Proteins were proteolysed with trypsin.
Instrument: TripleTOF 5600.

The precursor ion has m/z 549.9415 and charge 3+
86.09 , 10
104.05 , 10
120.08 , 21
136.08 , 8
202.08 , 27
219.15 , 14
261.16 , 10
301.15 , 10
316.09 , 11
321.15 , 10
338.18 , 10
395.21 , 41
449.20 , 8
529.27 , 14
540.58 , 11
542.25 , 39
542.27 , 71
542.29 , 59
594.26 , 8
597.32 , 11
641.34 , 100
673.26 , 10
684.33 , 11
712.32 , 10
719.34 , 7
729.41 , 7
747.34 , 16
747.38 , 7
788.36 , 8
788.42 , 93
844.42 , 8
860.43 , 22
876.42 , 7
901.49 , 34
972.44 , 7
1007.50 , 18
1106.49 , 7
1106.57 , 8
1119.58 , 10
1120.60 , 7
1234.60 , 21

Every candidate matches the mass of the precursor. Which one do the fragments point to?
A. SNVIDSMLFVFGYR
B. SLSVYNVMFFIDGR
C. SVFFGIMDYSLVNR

The answer is SNVIDSMLFVFGYR, option A.

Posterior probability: 99%
Labelled peaks:
338.18: y2
395.21: y3
542.27: y4
641.34: y5
788.42: y6
901.49: y7
1119.58: y9
1234.60: y10
301.15: b3
529.27: b5
747.34: b7
860.43: b8
1007.50: b9
1106.57: b10
321.15: y2-NH3
719.34: a7
104.05: immonium M
136.08: immonium Y